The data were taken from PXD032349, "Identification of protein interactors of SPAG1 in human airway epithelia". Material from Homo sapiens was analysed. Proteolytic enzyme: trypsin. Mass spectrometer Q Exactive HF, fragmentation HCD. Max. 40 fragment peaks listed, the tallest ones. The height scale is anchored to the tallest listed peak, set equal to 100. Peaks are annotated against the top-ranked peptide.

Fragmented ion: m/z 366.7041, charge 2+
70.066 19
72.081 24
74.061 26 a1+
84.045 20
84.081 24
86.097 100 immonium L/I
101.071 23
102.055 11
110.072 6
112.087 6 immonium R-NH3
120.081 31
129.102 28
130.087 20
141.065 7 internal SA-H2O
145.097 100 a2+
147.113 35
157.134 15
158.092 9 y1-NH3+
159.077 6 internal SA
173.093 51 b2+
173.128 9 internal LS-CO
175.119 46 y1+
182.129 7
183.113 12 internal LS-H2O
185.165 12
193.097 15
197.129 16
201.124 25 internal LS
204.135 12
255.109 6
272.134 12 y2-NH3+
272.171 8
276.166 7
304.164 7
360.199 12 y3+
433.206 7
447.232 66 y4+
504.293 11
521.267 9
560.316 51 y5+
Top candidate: TALSANR - 0.98
Modified residues: none
Formula: C29H53N11O11
Calculated monoisotopic mass: 731.3926 Da
Explained intensity: 59%
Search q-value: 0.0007
Precursor neutral mass: 731.394 Da
Order taken from the database: T1-A2, A5-N6